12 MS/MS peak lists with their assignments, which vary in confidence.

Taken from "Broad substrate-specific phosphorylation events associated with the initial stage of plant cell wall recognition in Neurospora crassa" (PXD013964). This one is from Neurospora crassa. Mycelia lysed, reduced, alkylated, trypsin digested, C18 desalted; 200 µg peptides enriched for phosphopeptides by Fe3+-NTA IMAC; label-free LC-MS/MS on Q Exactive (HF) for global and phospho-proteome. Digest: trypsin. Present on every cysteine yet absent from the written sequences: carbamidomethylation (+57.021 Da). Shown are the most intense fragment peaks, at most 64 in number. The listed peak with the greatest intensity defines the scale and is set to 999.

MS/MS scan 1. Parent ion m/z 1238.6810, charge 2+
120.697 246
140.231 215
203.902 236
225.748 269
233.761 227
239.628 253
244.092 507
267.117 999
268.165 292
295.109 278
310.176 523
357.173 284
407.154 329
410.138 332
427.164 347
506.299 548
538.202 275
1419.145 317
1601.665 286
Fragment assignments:
244.09,internal DQ
267.12,a2
268.17,internal PLG
295.11,b2
310.18,y2
407.15,internal YDQ
410.14,b3
506.30,y4
538.20,b4
Proposed peptide: MYDQLSPLGPILLALTAATPVYK isolated at M+1 [possible]

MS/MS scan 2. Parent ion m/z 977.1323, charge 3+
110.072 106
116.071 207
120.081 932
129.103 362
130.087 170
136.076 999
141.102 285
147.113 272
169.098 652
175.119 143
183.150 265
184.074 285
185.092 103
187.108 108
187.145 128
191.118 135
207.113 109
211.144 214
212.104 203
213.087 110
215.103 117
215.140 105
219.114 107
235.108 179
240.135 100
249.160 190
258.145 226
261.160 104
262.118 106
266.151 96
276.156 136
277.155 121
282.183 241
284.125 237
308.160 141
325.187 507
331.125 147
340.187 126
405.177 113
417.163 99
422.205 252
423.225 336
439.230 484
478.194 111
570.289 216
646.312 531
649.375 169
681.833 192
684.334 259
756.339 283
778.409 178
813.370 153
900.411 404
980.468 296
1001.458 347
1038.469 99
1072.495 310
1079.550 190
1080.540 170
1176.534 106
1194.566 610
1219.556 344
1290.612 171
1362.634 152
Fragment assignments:
120.08,immonium F
129.10,y1-H2O
130.09,y1-NH3
136.08,immonium Y
141.10,internal PA-CO
147.11,y1
169.10,internal PA
183.15,internal PL-CO
185.09,internal DP-CO
187.11,internal DV-CO
191.12,internal AF-CO
207.11,internal YA-CO
211.14,internal PL
212.10,b2
213.09,internal DP
215.10,internal DV
219.11,internal AF
235.11,internal YA
249.16,internal LY-CO
258.15,y2-H2O
262.12,internal NF
276.16,y2
277.16,internal LY
282.18,internal PAL
284.13,internal DPA
308.16,b3-NH3
325.19,b3
331.13,internal SEN
340.19,internal PIE
417.16,internal SDVD
422.21,b4-NH3
423.23,y3
439.23,b4
478.19,internal SENF
570.29,y4
649.38,b6
684.33,y5
778.41,b7
813.37,y6
900.41,y7
980.47,b9
1001.46,y8
1072.50,y9
1079.55,b10
1194.57,b11
1219.56,y10
1290.61,y11
Proposed peptide: NPLNPIESDVDPALYAFATSENFFEK isolated at M+1 [confident]
Elemental formula: C134H194N30O44 | Backbone bonds with an ion: 19 of 25

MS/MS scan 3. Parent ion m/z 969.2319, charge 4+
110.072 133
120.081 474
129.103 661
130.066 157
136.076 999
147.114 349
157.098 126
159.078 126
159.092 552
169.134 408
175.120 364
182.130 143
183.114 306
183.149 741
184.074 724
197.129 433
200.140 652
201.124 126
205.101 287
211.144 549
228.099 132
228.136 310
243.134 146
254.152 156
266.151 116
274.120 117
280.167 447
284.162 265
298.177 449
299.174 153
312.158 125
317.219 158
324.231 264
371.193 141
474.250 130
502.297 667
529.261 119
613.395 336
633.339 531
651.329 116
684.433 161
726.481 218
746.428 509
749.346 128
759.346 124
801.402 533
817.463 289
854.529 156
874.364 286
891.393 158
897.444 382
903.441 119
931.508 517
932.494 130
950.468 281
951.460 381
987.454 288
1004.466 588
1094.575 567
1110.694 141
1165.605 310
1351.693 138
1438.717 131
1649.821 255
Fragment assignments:
129.10,y1-H2O
136.08,immonium Y
147.11,y1
159.09,immonium W
205.10,a2
266.15,internal PVS-H2O
280.17,internal PIS-H2O
284.16,internal PVS
298.18,internal PIS
299.17,internal NAL
317.22,y3
324.23,internal ILP
371.19,internal PVSS
502.30,y6
529.26,internal PVSSAS
633.34,y7
746.43,y8
759.35,b7-H2O
817.46,y9
874.36,b8-NH3
891.39,b8
931.51,y10
987.45,b9-NH3
1004.47,b9
1094.58,y11
1165.61,y12
1351.69,y13
1438.72,y14
Proposed peptide: TMSNTELNLPVSSASYGSASILPISWAYNALMGGAGLK isolated at M+2 [probable]
Elemental formula: C171H271N43O55S2 | Backbone bonds with an ion: 13 of 37

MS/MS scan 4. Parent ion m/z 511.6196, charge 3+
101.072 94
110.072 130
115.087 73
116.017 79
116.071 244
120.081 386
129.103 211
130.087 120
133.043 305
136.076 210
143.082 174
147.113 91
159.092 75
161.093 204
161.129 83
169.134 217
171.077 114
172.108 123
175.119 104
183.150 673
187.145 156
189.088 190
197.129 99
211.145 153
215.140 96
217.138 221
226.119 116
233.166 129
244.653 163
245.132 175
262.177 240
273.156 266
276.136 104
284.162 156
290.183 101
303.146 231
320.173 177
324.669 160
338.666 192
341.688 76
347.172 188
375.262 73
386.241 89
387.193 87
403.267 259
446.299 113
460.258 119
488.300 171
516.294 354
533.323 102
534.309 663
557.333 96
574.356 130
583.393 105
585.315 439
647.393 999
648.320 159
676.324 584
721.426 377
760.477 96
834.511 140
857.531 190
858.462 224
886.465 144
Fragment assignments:
133.04,immonium C(cam)
136.08,immonium Y
172.11,y1-NH3
273.16,y2-NH3
290.18,y2
303.15,b2-NH3
320.17,b2
338.67,b5²⁺
386.24,y3-NH3
387.19,b6²⁺
403.27,y3
488.30,a4
516.29,b4
534.31,y4
647.39,y5
676.32,b5
760.48,y6
857.53,y7
858.46,a7
886.47,b7
Proposed peptide: YRPVCPIIMITR(me) [likely]

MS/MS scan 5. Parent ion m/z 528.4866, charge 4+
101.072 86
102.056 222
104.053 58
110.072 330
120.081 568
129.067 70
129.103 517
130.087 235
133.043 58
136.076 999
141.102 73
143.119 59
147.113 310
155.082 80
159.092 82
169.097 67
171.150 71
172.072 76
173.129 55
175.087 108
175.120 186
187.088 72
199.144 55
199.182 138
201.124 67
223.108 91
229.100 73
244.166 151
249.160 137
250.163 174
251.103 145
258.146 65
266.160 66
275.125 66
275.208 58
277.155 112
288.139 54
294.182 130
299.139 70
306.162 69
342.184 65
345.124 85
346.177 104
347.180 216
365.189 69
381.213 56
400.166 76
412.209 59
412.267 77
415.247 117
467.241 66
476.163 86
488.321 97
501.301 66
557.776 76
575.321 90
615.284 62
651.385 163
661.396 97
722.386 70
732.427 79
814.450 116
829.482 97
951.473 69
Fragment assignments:
102.06,immonium E
104.05,immonium M
110.07,immonium H
129.10,y1-H2O
130.09,y1-NH3
133.04,a1
136.08,immonium Y
147.11,y1
275.21,y2
342.18,internal PML
345.12,b3
412.27,y3
467.24,y7-H2O²⁺
476.16,b4
557.78,y8²⁺
Proposed peptide: CSPMLEDYYECLHHKK isolated at M+1 [probable]
Elemental formula: C91H136N24O28S3 | Backbone bonds with an ion: 6 of 15

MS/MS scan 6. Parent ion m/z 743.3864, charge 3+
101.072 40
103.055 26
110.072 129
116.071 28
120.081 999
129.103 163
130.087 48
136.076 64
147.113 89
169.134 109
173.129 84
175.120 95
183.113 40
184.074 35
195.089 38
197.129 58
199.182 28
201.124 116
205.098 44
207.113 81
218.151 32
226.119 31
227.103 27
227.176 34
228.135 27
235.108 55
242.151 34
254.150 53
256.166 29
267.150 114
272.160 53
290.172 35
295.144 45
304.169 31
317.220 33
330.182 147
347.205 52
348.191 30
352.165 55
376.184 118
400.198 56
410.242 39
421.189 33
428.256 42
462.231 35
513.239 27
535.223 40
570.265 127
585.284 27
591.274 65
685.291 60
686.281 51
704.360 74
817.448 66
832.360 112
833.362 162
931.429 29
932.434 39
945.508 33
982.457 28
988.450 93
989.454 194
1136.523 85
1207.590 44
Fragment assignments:
101.07,immonium Q
110.07,immonium H
136.08,immonium Y
175.12,y1
330.18,y3-NH3
347.21,y3
400.20,b3
462.23,y4
591.27,y5
704.36,y6
817.45,y7
945.51,y8
Proposed peptide: YVHLPQESVDIQLLEDATR isolated at M+2 [probable]
Elemental formula: C98H156N26O33 | Backbone bonds with an ion: 8 of 18

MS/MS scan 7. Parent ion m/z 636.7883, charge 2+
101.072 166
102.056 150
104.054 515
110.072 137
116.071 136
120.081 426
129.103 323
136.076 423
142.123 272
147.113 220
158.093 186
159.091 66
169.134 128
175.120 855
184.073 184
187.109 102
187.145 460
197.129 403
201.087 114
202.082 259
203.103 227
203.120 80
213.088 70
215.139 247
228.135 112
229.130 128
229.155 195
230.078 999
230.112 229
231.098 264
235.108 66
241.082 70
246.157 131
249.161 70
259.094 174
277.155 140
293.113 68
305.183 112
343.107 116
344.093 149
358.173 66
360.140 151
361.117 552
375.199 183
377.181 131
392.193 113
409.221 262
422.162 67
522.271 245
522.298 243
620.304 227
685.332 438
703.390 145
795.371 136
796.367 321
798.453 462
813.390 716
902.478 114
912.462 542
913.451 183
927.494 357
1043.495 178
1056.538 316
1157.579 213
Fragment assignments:
101.07,immonium Q
104.05,immonium M
120.08,immonium F
136.08,immonium Y
158.09,y1-NH3
175.12,y1
201.09,internal GE(me)
202.08,a2
228.14,internal VQ
230.08,b2
343.11,b3-H2O
344.09,b3-NH3
358.17,y3-NH3
361.12,b3
375.20,y3
522.27,y4
685.33,y5
795.37,y6-H2O
796.37,y6-NH3
813.39,y6
912.46,y7
1043.50,y8
Proposed peptide: NDMVQYFGE(me)R [probable]
Elemental formula: C55H81N15O18S | Backbone bonds with an ion: 7 of 9

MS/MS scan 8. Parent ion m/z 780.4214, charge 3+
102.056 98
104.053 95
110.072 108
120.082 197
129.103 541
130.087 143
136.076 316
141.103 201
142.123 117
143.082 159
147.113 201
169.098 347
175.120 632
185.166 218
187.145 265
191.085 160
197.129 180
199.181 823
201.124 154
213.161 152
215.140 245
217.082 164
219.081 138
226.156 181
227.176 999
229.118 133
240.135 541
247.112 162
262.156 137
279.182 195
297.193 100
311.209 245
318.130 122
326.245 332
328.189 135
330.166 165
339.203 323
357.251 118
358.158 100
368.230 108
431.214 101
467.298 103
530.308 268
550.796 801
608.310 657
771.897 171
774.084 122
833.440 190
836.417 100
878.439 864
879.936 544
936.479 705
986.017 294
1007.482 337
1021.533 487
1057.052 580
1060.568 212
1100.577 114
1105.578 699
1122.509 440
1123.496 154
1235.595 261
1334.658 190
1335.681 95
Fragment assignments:
102.06,immonium E
175.12,y1
226.16,b2
240.14,internal PAA
279.18,b3-H2O
297.19,b3
328.19,internal LVD
330.17,internal ISE
339.20,internal PAAV
368.23,b4
467.30,b5
530.31,y5
550.80,y10²⁺
608.31,y11²⁺
771.90,y14²⁺
774.08,prec-H2O³⁺
836.42,y15²⁺
879.94,y16²⁺
936.48,y17²⁺
986.02,y18²⁺
1021.53,y19²⁺
1057.05,y20²⁺
1100.58,y10
1105.58,y21²⁺
Proposed peptide: KPAAVISELVDDGREVEGQAVR isolated at M+1 [confident]
Elemental formula: C99H168N30O35 | Backbone bonds with an ion: 12 of 21

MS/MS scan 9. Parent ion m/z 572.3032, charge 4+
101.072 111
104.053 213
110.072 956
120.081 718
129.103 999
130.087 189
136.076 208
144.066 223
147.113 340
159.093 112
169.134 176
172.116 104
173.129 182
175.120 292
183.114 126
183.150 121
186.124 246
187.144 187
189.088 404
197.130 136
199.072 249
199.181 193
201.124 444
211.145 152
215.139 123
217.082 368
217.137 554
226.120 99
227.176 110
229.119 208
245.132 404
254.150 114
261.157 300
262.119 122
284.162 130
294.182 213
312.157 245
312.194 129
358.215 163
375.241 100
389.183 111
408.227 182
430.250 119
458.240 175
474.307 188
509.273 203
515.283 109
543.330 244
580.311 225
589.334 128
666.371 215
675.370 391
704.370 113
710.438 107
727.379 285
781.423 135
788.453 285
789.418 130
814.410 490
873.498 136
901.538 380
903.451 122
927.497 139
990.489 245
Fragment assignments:
101.07,immonium Q
110.07,immonium H
175.12,y1
201.12,a2
229.12,b2
358.22,y3-NH3
375.24,y3
458.24,b8-NH3²⁺
474.31,y4
589.33,y5
704.37,b19³⁺
789.42,y7
903.45,y8
990.49,y9
Proposed peptide: IDLPDHQLLLHSNAEDVSIR isolated at M+1 [probable]
Elemental formula: C99H161N29O33 | Backbone bonds with an ion: 8 of 19

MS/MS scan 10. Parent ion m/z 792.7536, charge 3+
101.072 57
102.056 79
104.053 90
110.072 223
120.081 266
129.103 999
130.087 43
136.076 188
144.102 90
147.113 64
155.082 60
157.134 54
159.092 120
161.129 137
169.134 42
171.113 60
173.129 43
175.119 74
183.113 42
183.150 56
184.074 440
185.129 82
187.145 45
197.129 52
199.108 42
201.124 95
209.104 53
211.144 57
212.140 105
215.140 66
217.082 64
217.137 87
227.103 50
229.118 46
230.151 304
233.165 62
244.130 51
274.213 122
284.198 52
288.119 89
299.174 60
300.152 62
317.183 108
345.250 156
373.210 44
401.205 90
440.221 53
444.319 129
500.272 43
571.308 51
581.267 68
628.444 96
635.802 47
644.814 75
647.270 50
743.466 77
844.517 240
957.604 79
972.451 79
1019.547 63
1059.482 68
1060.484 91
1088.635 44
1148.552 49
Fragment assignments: -
Proposed peptide: none found

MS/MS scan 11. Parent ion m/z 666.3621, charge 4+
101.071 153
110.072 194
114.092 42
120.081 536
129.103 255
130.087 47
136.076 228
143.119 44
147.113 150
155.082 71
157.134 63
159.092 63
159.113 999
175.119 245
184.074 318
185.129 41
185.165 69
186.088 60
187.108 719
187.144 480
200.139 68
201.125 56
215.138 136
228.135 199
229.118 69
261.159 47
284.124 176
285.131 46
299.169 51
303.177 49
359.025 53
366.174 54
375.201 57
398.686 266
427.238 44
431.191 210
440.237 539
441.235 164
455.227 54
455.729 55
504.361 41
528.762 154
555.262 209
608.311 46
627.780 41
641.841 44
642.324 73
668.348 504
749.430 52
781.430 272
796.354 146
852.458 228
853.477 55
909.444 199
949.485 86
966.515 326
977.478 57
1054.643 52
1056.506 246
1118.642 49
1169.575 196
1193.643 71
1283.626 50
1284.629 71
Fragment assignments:
101.07,immonium Q
110.07,immonium H
120.08,immonium F
155.08,internal PG
157.13,internal AI-CO
159.11,a2
175.12,y1
185.13,internal AI
186.09,internal NA
187.11,b2
200.14,internal LN-CO
201.13,internal DI-CO
228.14,internal LN
229.12,internal DI
261.16,internal FI
284.12,internal PGE
299.17,internal INA
303.18,y2
375.20,internal FLN
431.19,internal PGEF
440.24,y3
555.26,y4
668.35,y5
781.43,y6
852.46,y7
949.49,y8-NH3
966.52,y8
1193.64,y10
Proposed peptide: SVIPGEFIHDIFLNINAILDHQR isolated at M+1 [probable]
Elemental formula: C122H189N33O34 | Backbone bonds with an ion: 10 of 22

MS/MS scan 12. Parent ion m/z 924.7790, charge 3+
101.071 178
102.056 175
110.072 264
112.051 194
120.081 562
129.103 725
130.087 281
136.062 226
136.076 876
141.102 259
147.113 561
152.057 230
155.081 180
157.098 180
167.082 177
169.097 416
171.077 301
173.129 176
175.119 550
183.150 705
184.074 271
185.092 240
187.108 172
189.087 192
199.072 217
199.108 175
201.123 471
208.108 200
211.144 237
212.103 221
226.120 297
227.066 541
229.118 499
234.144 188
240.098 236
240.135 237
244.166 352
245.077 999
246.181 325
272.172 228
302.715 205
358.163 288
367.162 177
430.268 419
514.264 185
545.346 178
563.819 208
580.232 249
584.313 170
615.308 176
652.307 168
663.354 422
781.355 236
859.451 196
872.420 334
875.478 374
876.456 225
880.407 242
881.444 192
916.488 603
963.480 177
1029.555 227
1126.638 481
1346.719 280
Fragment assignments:
101.07,immonium Q
102.06,immonium E
129.10,y1-H2O
130.09,y1-NH3
136.08,immonium Y
147.11,y1
201.12,a2
229.12,b2
246.18,y2
514.26,internal PPYGV
545.35,y4
563.82,y10²⁺
859.45,y7
916.49,y8
1029.56,y9
1126.64,y10
Proposed peptide: LDSSPPYGVTSVSTSS(ph)PLGGEQWIVK isolated at M+1 [unlikely]; LDSSPPYGVTSVS(ph)TSSPLGGEQWIVK isolated at M+1 [unlikely]; LDSS(ph)PPYGVTSVSTSSPLGGEQWIVK isolated at M+1 [unlikely]; LDSSPPYGVTSVST(ph)SSPLGGEQWIVK isolated at M+1 [unlikely]
These differ only in where the modification sits.